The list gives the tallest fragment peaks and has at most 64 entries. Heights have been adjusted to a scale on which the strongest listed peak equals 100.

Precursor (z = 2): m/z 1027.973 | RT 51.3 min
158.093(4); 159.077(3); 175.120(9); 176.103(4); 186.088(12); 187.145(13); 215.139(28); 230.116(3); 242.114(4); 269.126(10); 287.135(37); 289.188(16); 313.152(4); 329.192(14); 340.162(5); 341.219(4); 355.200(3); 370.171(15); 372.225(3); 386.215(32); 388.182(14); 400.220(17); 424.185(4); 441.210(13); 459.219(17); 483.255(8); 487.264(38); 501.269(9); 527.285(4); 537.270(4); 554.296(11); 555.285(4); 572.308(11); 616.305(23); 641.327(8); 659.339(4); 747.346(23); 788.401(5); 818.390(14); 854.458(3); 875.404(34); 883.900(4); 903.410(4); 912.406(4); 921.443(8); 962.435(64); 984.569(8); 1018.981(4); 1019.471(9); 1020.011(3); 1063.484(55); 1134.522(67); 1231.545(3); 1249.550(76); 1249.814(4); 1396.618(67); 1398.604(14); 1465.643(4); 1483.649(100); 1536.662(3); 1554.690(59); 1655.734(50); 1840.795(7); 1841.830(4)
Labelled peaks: 175.12 -> y1 +R, 329.19 -> y3 +PG, 386.22 -> y4 +G, 487.26 -> y5 +T, 616.31 -> y6 +E, 747.35 -> y7 +M, 818.39 -> y8 +A, 875.40 -> y9 +G, 962.44 -> y10 +S, 1063.48 -> y11 +T, 1134.52 -> y12 +A, 1249.55 -> y13 +D, 1396.62 -> y14 +F, 1483.65 -> y15 +S, 1554.69 -> y16 +A, 1655.73 -> y17 +T, 215.14 -> b2 +IT, 400.22 -> b4 +GQ, 501.27 -> b5 +T, 572.31 -> b6 +A, 659.34 -> b7 +S, 158.09 -> y1-17, 1231.55 -> y13-18, 1465.64 -> y15-18, 912.41 -> y19-17^2, 483.26 -> b5-18, 554.30 -> b6-18, 641.33 -> b7-18, 788.40 -> b8-18, 187.15 -> a2, 372.23 -> a4, 1018.98 -> parent-18^2, 1019.47 -> parent-17^2, 159.08 -> TG internal, 186.09 -> GQ internal, 230.12 -> QT internal, 269.13 -> TGQ-18 internal, 287.14 -> TGQ internal, 313.15 -> TGPG internal, 388.18 -> TGQT internal
Top candidate: ITGQTASFDATSGAMETGPGR
Chance of being right: 99%
Chemical formula: C84H135N25O33S | Cleavages seen: 17 of 20 | From protein: Uncharacterized protein (EHO51_04395, A0A3G8M237) | Residues: 584-604 | Observed mass: 2053.931 Da | Residues whose order the peaks leave open: I1-T2, G3-Q4, P19-G20

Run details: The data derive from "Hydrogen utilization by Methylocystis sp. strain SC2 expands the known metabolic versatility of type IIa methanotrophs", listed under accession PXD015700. Source organism: Methylocystis hydrogenophila. Conditions of this sample: strain: SC2; material: cells. The protein sample was treated with trypsin for digestion. Analysis was carried out on Q Exactive.